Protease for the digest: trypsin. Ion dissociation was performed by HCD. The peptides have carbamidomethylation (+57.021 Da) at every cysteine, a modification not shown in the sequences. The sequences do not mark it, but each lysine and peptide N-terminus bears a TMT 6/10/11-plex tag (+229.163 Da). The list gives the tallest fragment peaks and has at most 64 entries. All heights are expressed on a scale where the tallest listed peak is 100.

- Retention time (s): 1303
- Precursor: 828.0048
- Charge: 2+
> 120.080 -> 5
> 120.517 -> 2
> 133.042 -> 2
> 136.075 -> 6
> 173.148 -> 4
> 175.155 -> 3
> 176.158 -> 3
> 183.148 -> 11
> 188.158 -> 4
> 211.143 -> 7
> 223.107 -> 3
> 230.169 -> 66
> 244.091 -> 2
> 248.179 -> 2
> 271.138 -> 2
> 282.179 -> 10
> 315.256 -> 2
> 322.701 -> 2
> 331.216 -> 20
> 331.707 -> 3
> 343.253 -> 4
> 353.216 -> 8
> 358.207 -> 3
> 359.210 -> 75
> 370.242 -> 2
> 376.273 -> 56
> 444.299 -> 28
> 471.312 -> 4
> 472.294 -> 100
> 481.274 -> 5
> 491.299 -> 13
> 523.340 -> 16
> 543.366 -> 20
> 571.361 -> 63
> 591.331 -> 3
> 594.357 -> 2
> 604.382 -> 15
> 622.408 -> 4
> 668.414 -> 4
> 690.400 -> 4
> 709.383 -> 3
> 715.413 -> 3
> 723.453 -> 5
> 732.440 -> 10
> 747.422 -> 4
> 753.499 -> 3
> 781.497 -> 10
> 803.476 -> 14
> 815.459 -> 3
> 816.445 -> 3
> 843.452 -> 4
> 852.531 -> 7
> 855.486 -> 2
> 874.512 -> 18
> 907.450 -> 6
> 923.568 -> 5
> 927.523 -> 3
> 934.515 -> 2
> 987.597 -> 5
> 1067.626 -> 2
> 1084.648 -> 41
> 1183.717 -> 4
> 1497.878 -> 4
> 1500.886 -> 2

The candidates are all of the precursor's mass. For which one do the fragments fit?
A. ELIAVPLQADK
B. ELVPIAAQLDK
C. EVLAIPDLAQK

B (ELVPIAAQLDK). Matched b and y fragment ions: 8 for A, 16 for B and 6 for C.

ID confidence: almost certain, 99%
Ion assignments: int(PI-CO) at 183.148; int(PI) at 211.143; cleaved tag at 230.169; int(AAQ) at 271.138; int(PIA) at 282.179; a1 at 331.216; int(PIAA) at 353.216; b1 at 359.210; y1 at 376.273; a2 at 444.299; b2 at 472.294; int(PIAAQ) at 481.274; y2 at 491.299; a3 at 543.366; b3 at 571.361; int(PIAAQL) at 594.357; y3 at 604.382; b4 at 668.414; y4-NH3 at 715.413; y4 at 732.440; a5 at 753.499; b5 at 781.497; y5 at 803.476; b6 at 852.531; y6 at 874.512; b7 at 923.568; y7 at 987.597; y8-NH3 at 1067.626; y8 at 1084.648; y9 at 1183.717